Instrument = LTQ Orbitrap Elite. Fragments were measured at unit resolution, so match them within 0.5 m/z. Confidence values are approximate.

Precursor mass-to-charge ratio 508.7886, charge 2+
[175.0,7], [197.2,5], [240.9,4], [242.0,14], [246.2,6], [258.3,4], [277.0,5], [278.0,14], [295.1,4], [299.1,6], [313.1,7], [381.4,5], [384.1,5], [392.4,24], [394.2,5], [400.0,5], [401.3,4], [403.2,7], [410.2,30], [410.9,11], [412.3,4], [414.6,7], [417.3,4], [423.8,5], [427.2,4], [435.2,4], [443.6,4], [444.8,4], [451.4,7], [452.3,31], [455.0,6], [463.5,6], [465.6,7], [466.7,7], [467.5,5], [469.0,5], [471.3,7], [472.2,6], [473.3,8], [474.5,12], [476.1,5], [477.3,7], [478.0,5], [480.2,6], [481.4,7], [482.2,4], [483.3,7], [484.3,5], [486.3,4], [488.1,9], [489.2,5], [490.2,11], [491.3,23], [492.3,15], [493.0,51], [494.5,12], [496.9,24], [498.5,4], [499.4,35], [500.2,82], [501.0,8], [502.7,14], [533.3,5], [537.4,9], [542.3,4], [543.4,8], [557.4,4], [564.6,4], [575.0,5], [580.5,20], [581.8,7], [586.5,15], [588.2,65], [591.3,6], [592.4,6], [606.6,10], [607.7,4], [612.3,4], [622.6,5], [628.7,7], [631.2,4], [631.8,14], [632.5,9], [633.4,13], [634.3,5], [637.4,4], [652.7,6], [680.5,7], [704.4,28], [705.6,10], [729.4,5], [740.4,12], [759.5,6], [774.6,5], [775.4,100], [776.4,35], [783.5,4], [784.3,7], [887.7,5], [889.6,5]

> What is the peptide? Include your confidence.
LKAAC[+57.0215]NLAR
Conf.: near certain, 99%
Not ruled out: none

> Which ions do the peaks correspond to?
y2 = 246.2, y4 = 473.3, y5 = 633.4, y6 = 704.4, y7 = 775.4, y8(2+) = 452.3, b2 = 242.0, prec-18(2+) = 500.2, y5 M+1 = 634.3, y7 M+1 = 776.4

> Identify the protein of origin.
ATP-dependent 6-phosphofructokinase, platelet type (Pfkp, Q9WUA3), residues 107 to 115.